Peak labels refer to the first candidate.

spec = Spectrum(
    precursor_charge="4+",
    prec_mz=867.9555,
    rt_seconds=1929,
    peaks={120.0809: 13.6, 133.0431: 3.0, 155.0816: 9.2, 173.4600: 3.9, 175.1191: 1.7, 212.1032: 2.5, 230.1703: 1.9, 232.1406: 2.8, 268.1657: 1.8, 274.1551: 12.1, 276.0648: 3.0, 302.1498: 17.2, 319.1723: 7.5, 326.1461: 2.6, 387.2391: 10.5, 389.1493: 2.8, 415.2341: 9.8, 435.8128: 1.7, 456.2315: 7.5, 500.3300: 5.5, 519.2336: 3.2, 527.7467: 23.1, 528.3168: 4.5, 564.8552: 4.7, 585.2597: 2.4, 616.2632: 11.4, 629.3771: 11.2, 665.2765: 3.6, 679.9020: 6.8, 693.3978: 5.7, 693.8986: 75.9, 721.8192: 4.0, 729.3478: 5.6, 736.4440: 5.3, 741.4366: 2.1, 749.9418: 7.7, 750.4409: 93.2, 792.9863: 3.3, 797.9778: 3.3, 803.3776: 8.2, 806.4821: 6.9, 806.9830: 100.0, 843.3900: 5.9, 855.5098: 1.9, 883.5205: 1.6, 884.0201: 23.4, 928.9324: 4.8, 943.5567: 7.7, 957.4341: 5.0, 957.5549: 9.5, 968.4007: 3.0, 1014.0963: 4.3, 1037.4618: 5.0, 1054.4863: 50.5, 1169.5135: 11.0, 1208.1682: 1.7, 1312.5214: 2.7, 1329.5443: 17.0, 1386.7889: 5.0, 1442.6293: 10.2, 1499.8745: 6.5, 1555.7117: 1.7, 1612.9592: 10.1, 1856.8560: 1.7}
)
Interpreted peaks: 175.12 -> y1; 232.14 -> y2; 319.17 -> y3; 456.23 -> y4; 616.26 -> y5; 729.35 -> y6; 843.39 -> y7; 957.43 -> y8; 1054.49 -> y9; 527.75 -> y9++; 1169.51 -> y10; 585.26 -> y10++; 1329.54 -> y11; 665.28 -> y11++; 1442.63 -> y12; 721.82 -> y12++; 1555.71 -> y13; 1856.86 -> y16; 928.93 -> y16++; 435.81 -> b4++; 500.33 -> b5++; 564.86 -> b6++; 629.38 -> b7++; 1386.79 -> b8; 693.90 -> b8++; 1499.87 -> b9; 750.44 -> b9++; 1612.96 -> b10; 806.98 -> b10++; 855.51 -> b11++; 884.02 -> b12++; 957.55 -> b13++; 1014.10 -> b14++; 1208.17 -> b17++; 302.15 -> y3-NH3; 1037.46 -> y9-NH3; 1312.52 -> y11-NH3; 741.44 -> b9-H2O++; 797.98 -> b10-H2O++; 155.08 -> int. PG; 212.10 -> int. PN; 268.17 -> int. LPG; 276.06 -> int. C(cam)D; 326.15 -> int. PNN; 389.15 -> int. LC(cam)D; 415.23 -> int. LPGF; 528.32 -> int. PGFIL; 120.08 -> F immonium; 133.04 -> C(cam) immonium; 230.17 -> intact tag
What it could be:
  (tmt)-LK(tmt)GIEEEEILPGFILC(cam)DPNNLC(cam)HSGR: 99%
Mods: a TMT 6/10/11-plex tag on the N-terminus, a TMT 6/10/11-plex tag on K2, carbamidomethylation on C16 and carbamidomethylation on C22
Theoretical neutral mass: 3467.7947 Da
Error: -0.5 ppm
Cleavages seen: 22 of 25
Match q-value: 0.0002
Organism: Homo sapiens
Measured neutral mass: 3467.793 Da
Order not shown by the fragments: L1-I4

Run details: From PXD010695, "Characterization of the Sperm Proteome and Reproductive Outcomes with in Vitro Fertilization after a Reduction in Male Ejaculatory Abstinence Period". Sample source (organism): Homo sapiens. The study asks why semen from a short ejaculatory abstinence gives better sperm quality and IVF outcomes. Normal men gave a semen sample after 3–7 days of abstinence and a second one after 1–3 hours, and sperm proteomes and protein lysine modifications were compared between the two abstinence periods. Experimental condition: material: sperm from semen; clinical group: normal. Protease: trypsin. How were the spectra acquired? On Orbitrap Fusion, using HCD.